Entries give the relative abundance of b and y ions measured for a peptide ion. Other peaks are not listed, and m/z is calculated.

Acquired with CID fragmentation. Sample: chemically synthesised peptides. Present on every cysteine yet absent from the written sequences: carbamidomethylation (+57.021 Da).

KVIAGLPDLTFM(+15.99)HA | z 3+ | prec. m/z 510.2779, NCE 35
	171.131(1%) = b3^2
	227.114(3%) = y2
	228.171(1%) = b2
	235.160(1%) = b5^2
	261.112(5%) = y4^2
	291.702(2%) = b6^2
	311.636(12%) = y5^2
	340.229(2%) = b7^2
	341.255(4%) = b3
	368.178(8%) = y6^2
	374.149(10%) = y3
	397.742(5%) = b8^2
	412.292(4%) = b4
	454.284(31%) = b9^2
	469.313(8%) = b5
	474.218(100%) = y8^2
	521.218(35%) = y4
	530.760(4%) = y9^2
	559.271(3%) = y10^2
	578.342(5%) = b11^2
	582.397(58%) = b6
	594.790(3%) = y11^2
	622.265(33%) = y5
	651.860(2%) = b12^2
	679.450(1%) = b7
	700.866(2%) = y13^2
	720.389(2%) = b13^2
	735.349(4%) = y6
	794.477(15%) = b8
	850.376(3%) = y7
	907.561(6%) = b9
	947.429(3%) = y8
	1008.609(2%) = b10

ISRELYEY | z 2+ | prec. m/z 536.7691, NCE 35
	182.081(31%) = y1
	201.123(1%) = b2
	300.179(1%) = b5^2
	311.124(10%) = y2
	357.224(4%) = b3
	381.711(2%) = b6^2
	446.232(40%) = b7^2
	474.187(18%) = y3
	486.267(5%) = b4
	587.271(1%) = y4
	599.351(40%) = b5
	716.314(2%) = y5
	762.414(65%) = b6
	872.415(5%) = y6
	891.457(100%) = b7
	959.447(4%) = y7

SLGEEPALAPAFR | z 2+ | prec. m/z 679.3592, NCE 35
	201.123(1%) = b2
	258.145(2%) = b3
	322.187(1%) = y2
	337.703(1%) = y6^2
	373.221(1%) = y7^2
	387.187(6%) = b4
	393.224(2%) = y3
	421.748(5%) = y8^2
	486.269(4%) = y9^2
	490.277(49%) = y4
	516.230(30%) = b5
	550.790(1%) = y10^2
	561.314(40%) = y5
	579.301(13%) = y11^2
	613.283(2%) = b6
	635.843(2%) = y12^2
	674.398(4%) = y6
	684.320(1%) = b7
	745.436(3%) = y7
	797.404(24%) = b8
	842.488(100%) = y8
	868.441(32%) = b9
	965.494(1%) = b10
	971.531(18%) = y9
	1036.531(1%) = b11
	1100.573(1%) = y10
	1157.595(6%) = y11
	1183.599(2%) = b12

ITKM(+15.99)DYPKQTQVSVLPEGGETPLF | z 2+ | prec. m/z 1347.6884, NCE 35
	376.223(1%) = y3
	477.271(6%) = y4
	490.269(2%) = b4
	605.296(14%) = b5
	606.313(6%) = y5
	663.335(1%) = y6
	720.356(5%) = y7
	768.360(14%) = b6
	818.424(1%) = b14^2
	849.399(2%) = y8
	923.493(1%) = b16^2
	946.452(100%) = y9
	988.014(1%) = b17^2
	993.507(6%) = b8
	1016.525(2%) = b18^2
	1045.544(6%) = y19^2
	1059.536(54%) = y10
	1121.566(4%) = b9
	1158.604(8%) = y11
	1160.080(14%) = b21^2
	1208.607(5%) = b22^2
	1222.614(7%) = b10
	1245.636(17%) = y12
	1350.672(1%) = b11
	1449.741(21%) = b12
	1472.763(3%) = y14
	1536.773(3%) = b13
	1573.811(10%) = y15
	1635.841(22%) = b14
	1701.869(1%) = y16
	1748.925(47%) = b15
	1829.964(1%) = y17
	1927.017(9%) = y18
	1975.021(7%) = b17

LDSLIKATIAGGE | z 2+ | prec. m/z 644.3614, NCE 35
	205.082(13%) = y2
	229.118(10%) = b2
	262.103(29%) = y3
	316.150(13%) = b3
	333.140(56%) = y4
	335.710(1%) = b6^2
	371.229(1%) = b7^2
	429.234(23%) = b4
	430.248(4%) = y9^2
	446.225(33%) = y5
	478.295(1%) = b9^2
	486.790(3%) = y10^2
	530.306(15%) = y11^2
	542.318(50%) = b5
	542.324(50%) = b11^2
	547.272(19%) = y6
	570.835(19%) = b12^2
	587.819(4%) = y12^2
	618.309(28%) = y7
	670.413(10%) = b6
	741.451(19%) = b7
	746.404(100%) = y8
	842.498(49%) = b8
	859.488(77%) = y9
	955.582(83%) = b9
	972.572(10%) = y10
	1026.619(88%) = b10
	1059.604(37%) = y11
	1083.641(25%) = b11
	1140.662(17%) = b12
	1174.631(2%) = y12

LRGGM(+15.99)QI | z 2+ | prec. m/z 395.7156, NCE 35
	132.102(13%) = y1
	260.160(13%) = y2
	266.139(7%) = b5^2
	270.192(23%) = b2
	327.214(3%) = b3
	330.168(100%) = b6^2
	339.174(8%) = y6^2
	384.235(12%) = b4
	407.196(2%) = y3
	464.217(1%) = y4
	521.239(23%) = y5
	531.271(50%) = b5
	659.329(79%) = b6
	677.340(10%) = y6

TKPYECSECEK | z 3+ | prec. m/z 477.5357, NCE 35
	147.113(1%) = y1
	164.105(1%) = b3^2
	218.597(1%) = y3^2
	230.150(12%) = b2
	276.155(1%) = y2
	283.118(1%) = y4^2
	310.158(8%) = b5^2
	326.634(8%) = y5^2
	390.173(23%) = b6^2
	406.649(27%) = y6^2
	433.689(8%) = b7^2
	436.186(14%) = y3
	471.171(63%) = y7^2
	490.266(2%) = b4
	498.211(6%) = b8^2
	565.229(15%) = y4
	578.226(4%) = b9^2
	601.229(100%) = y9^2
	619.309(7%) = b5
	642.747(8%) = b10^2
	652.261(27%) = y5
	665.276(5%) = y10^2
	779.339(1%) = b6
	812.291(7%) = y6
	866.371(1%) = b7
	941.334(1%) = y7
	995.414(1%) = b8
	1104.397(1%) = y8

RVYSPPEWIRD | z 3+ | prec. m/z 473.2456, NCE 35
	134.045(3%) = y1
	202.119(1%) = y3^2
	210.124(1%) = b3^2
	253.640(3%) = b4^2
	290.146(19%) = y2
	295.158(100%) = y4^2
	302.166(37%) = b5^2
	350.692(39%) = b6^2
	403.230(41%) = y3
	408.206(17%) = y6^2
	415.214(73%) = b7^2
	419.240(14%) = b3
	456.732(79%) = y7^2
	500.248(6%) = y8^2
	506.272(77%) = b4
	508.253(39%) = b8^2
	564.795(17%) = b9^2
	581.780(5%) = y9^2
	589.309(68%) = y4
	603.325(15%) = b5
	631.314(1%) = y10^2
	642.846(30%) = b10^2
	700.378(17%) = b6
	718.352(53%) = y5
	815.405(34%) = y6
	829.420(28%) = b7
	912.457(1%) = y7

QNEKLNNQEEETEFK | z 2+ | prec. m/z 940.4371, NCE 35
	294.181(30%) = y2
	372.151(6%) = b3
	421.212(1%) = b7^2
	423.224(9%) = y3
	456.203(1%) = y7^2
	485.241(1%) = b8^2
	500.246(3%) = b4
	520.233(1%) = y8^2
	524.271(44%) = y4
	577.254(13%) = y9^2
	613.330(6%) = b5
	614.284(2%) = b10^2
	634.276(1%) = y10^2
	653.314(33%) = y5
	678.805(2%) = b11^2
	690.818(1%) = y11^2
	727.373(9%) = b6
	729.329(3%) = b12^2
	754.865(51%) = y12^2
	782.357(41%) = y6
	793.850(6%) = b13^2
	819.386(32%) = y13^2
	841.416(11%) = b7
	867.384(35%) = b14^2
	876.408(18%) = y14^2
	911.399(32%) = y7
	969.475(3%) = b8
	1039.458(25%) = y8
	1098.517(6%) = b9
	1153.501(46%) = y9
	1227.560(7%) = b10
	1267.544(100%) = y10
	1356.603(9%) = b11
	1380.628(75%) = y11
	1457.650(4%) = b12
	1508.723(18%) = y12
	1586.693(14%) = b13
	1637.765(5%) = y13
	1733.761(3%) = b14
	1751.808(1%) = y14